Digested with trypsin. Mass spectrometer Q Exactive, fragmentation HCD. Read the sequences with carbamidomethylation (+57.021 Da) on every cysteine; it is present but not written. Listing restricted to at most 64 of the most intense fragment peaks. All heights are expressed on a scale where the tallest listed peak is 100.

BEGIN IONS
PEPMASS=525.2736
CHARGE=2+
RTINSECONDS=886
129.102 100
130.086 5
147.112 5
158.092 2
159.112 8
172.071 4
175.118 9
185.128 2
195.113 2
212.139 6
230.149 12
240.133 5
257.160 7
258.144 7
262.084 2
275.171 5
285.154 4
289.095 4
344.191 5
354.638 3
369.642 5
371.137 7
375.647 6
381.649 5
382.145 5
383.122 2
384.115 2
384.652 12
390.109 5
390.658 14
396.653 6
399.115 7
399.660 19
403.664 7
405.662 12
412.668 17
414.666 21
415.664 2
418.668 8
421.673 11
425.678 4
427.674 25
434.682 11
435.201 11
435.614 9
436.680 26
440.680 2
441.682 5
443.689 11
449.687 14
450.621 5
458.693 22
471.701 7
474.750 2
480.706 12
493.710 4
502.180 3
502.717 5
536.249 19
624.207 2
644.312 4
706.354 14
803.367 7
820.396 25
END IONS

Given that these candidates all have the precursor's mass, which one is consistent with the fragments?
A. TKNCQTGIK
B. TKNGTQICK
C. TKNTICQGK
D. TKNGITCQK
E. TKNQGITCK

D, peptide TKNGITCQK. Matching the b and y ions to the spectrum gives 6 for A, 6 for B, 6 for C, 9 for D and 6 for E.

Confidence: 99%
Peak labels: {"129.102": "y1-H2O", "820.396": "y7", "536.249": "y4", "706.354": "y6", "230.149": "b2", "435.201": "y3", "803.367": "y7-NH3", "257.160": "y2-H2O", "258.144": "y2-NH3", "212.139": "b2-H2O", "147.112": "y1", "344.191": "b3", "130.086": "y1-NH3", "275.171": "y2", "474.750": "y8++"}